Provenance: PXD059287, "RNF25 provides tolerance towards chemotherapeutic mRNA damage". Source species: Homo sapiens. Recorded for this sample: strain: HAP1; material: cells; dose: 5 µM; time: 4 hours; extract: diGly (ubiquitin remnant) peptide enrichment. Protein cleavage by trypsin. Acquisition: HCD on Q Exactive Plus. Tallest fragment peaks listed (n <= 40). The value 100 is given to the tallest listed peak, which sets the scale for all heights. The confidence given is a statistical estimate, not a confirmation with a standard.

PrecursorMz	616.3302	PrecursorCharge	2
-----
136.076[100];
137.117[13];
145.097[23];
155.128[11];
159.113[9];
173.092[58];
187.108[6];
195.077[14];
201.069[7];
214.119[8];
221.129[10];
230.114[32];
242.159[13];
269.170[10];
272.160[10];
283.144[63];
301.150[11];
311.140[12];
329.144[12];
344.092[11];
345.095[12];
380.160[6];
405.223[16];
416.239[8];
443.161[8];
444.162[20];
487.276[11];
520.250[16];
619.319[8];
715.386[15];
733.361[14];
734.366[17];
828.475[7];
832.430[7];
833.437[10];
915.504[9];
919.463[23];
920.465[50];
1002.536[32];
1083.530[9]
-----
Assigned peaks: 137.117 = y1-H2O, 155.128 = y1, 230.114 = b2, 269.170 = y2, 416.239 = y3, 487.276 = y4, 715.386 = y6, 828.475 = y7, 915.504 = y8, 1002.536 = y9
Likeliest peptide: TQSSLVEAFNK(+8) (high)
Mass error: +10.0 ppm; Intensity explained: 20%; Cleavages seen: 8 of 10; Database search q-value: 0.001; Protein: Zinc finger protein 687 (ZNF687, Q8N1G0); Observed mass: 1230.646 Da; Order not shown by the fragments: T1-Q2, V6-E7